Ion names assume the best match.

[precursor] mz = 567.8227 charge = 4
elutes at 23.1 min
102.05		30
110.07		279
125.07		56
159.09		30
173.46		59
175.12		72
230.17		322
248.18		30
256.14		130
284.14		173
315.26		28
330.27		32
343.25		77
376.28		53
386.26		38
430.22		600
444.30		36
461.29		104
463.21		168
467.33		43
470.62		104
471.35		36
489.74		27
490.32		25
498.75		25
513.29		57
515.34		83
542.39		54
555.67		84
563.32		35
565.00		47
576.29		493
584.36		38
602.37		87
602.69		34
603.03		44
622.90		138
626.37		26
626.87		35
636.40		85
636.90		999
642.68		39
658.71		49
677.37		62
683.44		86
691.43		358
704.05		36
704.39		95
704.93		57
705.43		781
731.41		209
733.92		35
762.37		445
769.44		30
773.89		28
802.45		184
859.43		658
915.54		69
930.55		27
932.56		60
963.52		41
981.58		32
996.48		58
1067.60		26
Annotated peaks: 102.05 E immonium, 110.07 H immonium, 159.09 W immonium, 175.12 y1, 230.17 whole tag, 256.14 PW-CO internal, 284.14 PW internal, 315.26 a1, 343.25 b1, 430.22 y6++, 444.30 b2, 463.21 y3, 470.62 b9+++, 471.35 LK(+229.16) internal, 498.75 y7++, 513.29 y10+++, 515.34 b3, 542.39 ALK(+229.16) internal, 563.32 p-H2O++++, 565.00 b11+++, 576.29 y4, 584.36 b4-H2O, 602.37 b4, 602.69 b12+++, 603.03 b12+++ M+1, 636.90 b8++, 642.68 y14+++, 677.37 y8++, 705.43 b9++, 731.41 b5, 733.92 y9++, 762.37 y5, 769.44 y10++, 802.45 b6, 859.43 y6, 915.54 b7, 963.52 y14++, 996.48 y7
Best candidate: (+229.16)-ITASEALK(+229.16)HPWIC(+57.02)QR [99%]
Modified residues: a TMT 6/10/11-plex tag on the N-terminus, a TMT 6/10/11-plex tag on K8 and carbamidomethylation on C13
Precursor mass error: +0.1 ppm
Share of listed intensity explained: 80%
Backbone bonds with an ion: 13 of 14
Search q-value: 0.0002
Protein's organism: Homo sapiens
Residues the ladder does not order: C13-Q14

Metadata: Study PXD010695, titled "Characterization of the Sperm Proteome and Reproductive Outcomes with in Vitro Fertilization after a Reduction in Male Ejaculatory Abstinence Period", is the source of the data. The sample originates from Homo sapiens. Protease: trypsin. MS2 spectra: HCD, acquired on Orbitrap Fusion.